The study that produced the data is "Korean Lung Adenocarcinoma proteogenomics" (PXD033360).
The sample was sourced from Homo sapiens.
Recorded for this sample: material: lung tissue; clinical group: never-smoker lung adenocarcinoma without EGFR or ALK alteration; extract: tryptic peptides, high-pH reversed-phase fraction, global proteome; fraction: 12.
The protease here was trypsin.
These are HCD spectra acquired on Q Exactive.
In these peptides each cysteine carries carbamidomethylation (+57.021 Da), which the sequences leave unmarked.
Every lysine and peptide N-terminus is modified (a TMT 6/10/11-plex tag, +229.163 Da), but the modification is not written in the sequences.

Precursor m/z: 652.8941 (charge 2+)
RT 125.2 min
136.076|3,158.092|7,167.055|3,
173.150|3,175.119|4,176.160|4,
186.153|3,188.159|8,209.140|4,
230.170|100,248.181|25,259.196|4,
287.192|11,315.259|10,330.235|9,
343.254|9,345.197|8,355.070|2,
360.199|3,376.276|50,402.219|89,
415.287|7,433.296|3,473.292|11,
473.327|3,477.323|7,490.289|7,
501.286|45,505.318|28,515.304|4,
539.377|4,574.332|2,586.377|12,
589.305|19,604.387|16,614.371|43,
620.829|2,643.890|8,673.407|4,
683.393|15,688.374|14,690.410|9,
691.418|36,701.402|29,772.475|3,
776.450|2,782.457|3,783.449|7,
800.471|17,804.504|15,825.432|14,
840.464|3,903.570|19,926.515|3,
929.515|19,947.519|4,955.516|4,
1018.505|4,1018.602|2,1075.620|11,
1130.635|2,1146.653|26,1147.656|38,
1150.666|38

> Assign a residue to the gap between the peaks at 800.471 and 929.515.
The separation is 129.044, consistent with glutamate (E) at residue mass 129.043.

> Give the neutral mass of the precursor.
The expression (m/z − 1.00728) × 2 evaluates to 1303.774 Da.

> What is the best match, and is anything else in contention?
GDVISVEK
Chance of being right: 0.99

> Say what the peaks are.
cleaved tag 230.170
a1 259.196
b1 287.192
y1 376.276
b2 402.219
a3 473.292
b3 501.286
y2 505.318
y3-H2O 586.377
y3 604.387
b4 614.371
precursor-H2O++ 643.890
y4-H2O 673.407
b5-H2O 683.393
y4 691.418
b5 701.402
a6 772.475
b6-H2O 782.457
b6 800.471
y5 804.504
y6 903.570
b7 929.515
y7 1018.602

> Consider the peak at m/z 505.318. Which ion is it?
The signal at m/z 505.318 corresponds to y2, namely the last 2 residues (EK), charge 1+.

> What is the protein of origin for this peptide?
Integrin-linked kinase-associated serine/threonine phosphatase 2C (ILKAP, Q9H0C8), residues 178 to 185.

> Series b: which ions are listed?
b1, b2, b3, b4, b5, b6 and b7.

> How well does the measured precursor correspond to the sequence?
Referenced to the computed m/z of 652.8949, the error is -1.3 ppm.